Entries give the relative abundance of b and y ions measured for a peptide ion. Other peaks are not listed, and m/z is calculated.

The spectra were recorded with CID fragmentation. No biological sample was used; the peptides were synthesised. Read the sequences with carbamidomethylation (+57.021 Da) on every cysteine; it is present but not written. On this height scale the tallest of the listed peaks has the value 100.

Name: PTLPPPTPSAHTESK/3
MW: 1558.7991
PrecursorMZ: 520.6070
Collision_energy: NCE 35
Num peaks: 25
182.097 1 y3(2+)
199.108 9 b2
234.145 8 y2
312.192 14 b3
409.245 5 b4
428.712 27 y8(2+)
464.235 4 y4
479.235 1 y9(2+)
506.297 14 b5
527.762 3 y10(2+)
576.288 11 y11(2+)
599.317 2 b12(2+)
601.294 3 y5
603.350 1 b6
624.815 100 y12(2+)
663.838 10 b13(2+)
672.331 19 y6
681.357 42 y13(2+)
704.398 11 b7
707.354 3 b14(2+)
731.880 4 y14(2+)
759.363 3 y7
856.416 16 y8
1054.516 2 y10
1151.569 2 y11

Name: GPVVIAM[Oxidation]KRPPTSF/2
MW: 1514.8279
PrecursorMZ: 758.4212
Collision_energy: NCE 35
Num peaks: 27
254.150 7 b3
353.218 10 b4
354.166 2 y3
451.219 4 y4
466.302 10 b5
490.255 1 y8(2+)
525.774 4 y9(2+)
537.340 10 b6
548.271 100 y5
582.316 12 y10(2+)
631.850 15 y11(2+)
632.366 14 b12(2+)
675.882 11 b13(2+)
681.384 2 y12(2+)
684.375 16 b7
704.373 50 y6
729.911 3 y13(2+)
812.470 8 b8
832.468 31 y7
968.571 79 b9
979.503 22 y8
1050.540 45 y9
1065.624 1 b10
1163.624 25 y10
1262.693 6 y11
1263.724 4 b12
1361.761 1 y12

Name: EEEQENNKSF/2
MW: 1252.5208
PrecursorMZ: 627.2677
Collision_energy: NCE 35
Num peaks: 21
253.118 38 y2
259.092 9 b2
369.674 19 y6(2+)
381.213 19 y3
388.135 3 b3
433.704 9 y7(2+)
495.256 22 y4
498.225 27 y8(2+)
501.212 7 b8(2+)
516.194 6 b4
544.728 51 b9(2+)
562.746 3 y9(2+)
609.299 100 y5
645.236 10 b5
738.342 29 y6
759.279 5 b6
866.400 13 y7
873.322 6 b7
995.443 11 y8
1001.417 33 b8
1088.449 10 b9

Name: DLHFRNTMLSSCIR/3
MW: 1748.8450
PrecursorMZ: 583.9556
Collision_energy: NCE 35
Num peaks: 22
288.203 1 y2
366.177 6 b3
368.195 1 y6(2+)
392.198 2 b6(2+)
433.715 9 y7(2+)
442.722 22 b7(2+)
448.234 4 y3
508.243 100 b8(2+)
513.246 2 b4
535.266 11 y4
564.785 15 b9(2+)
608.301 5 b10(2+)
619.311 6 y10(2+)
622.298 37 y5
692.845 41 y11(2+)
735.382 31 y6
761.374 19 y12(2+)
788.374 1 b13(2+)
817.916 2 y13(2+)
866.422 5 y7
884.437 2 b7
1015.478 4 b8

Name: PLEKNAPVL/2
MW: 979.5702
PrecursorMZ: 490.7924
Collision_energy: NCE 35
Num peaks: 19
211.144 14 b2
231.170 3 y2
327.184 2 b6(2+)
328.223 21 y3
340.187 9 b3
375.711 23 b7(2+)
385.724 1 y7(2+)
399.260 4 y4
425.245 100 b8(2+)
442.266 3 y8(2+)
468.282 24 b4
513.303 2 y5
582.325 5 b5
641.398 13 y6
653.362 30 b6
750.414 5 b7
770.441 60 y7
849.483 23 b8
883.525 12 y8

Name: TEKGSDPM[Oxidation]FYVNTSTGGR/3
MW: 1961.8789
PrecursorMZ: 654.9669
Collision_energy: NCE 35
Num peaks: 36
231.098 1 b2
232.140 1 y2
289.162 6 y3
346.670 1 y7(2+)
358.167 1 b7(2+)
359.193 3 b3
390.210 13 y4
396.204 3 y8(2+)
431.684 9 b8(2+)
477.242 29 y5
503.246 2 b5
505.218 29 b9(2+)
551.270 8 y10(2+)
578.289 31 y6
586.750 69 b10(2+)
618.273 30 b6
624.788 3 y11(2+)
636.284 100 b11(2+)
673.314 38 y12(2+)
692.332 57 y7
693.306 40 b12(2+)
730.827 2 y13(2+)
743.830 34 b13(2+)
774.343 14 y14(2+)
787.346 14 b14(2+)
791.401 36 y8
802.854 2 y15(2+)
837.869 12 b15(2+)
862.361 11 b8
866.902 7 y16(2+)
894.891 1 b17(2+)
954.464 13 y9
1009.430 9 b9
1101.532 4 y10
1172.493 7 b10
1271.561 3 b11

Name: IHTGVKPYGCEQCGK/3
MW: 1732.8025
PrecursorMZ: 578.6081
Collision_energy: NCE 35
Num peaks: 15
251.150 28 b2
352.198 3 b3
364.165 1 y3
492.223 2 y4
549.721 7 y9(2+)
613.768 5 y10(2+)
621.266 2 y5
663.302 2 y11(2+)
691.813 33 y12(2+)
733.436 22 b7
742.337 100 y13(2+)
781.297 2 y6
794.356 4 b14(2+)
838.318 4 y7
1098.434 7 y9

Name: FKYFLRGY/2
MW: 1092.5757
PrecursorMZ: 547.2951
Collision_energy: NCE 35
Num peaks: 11
276.171 24 b2
395.204 4 y3
428.247 4 b6(2+)
439.234 12 b3
456.758 2 b7(2+)
473.761 13 y7(2+)
508.288 8 y4
586.302 2 b4
655.356 29 y5
699.386 2 b5
818.420 100 y6

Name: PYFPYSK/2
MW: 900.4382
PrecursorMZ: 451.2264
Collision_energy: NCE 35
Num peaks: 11
147.113 2 y1
234.145 10 y2
261.123 38 b2
397.208 2 y3
408.192 15 b3
494.261 36 y4
505.245 1 b4
641.329 100 y5
668.308 3 b5
755.340 4 b6
804.393 26 y6

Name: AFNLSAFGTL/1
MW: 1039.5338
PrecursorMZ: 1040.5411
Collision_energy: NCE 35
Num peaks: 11
437.239 2 y4
446.240 5 b4
508.277 4 y5
533.272 2 b5
595.309 7 y6
604.309 24 b6
708.393 4 y7
751.377 54 b7
808.399 17 b8
822.436 3 y8
909.446 100 b9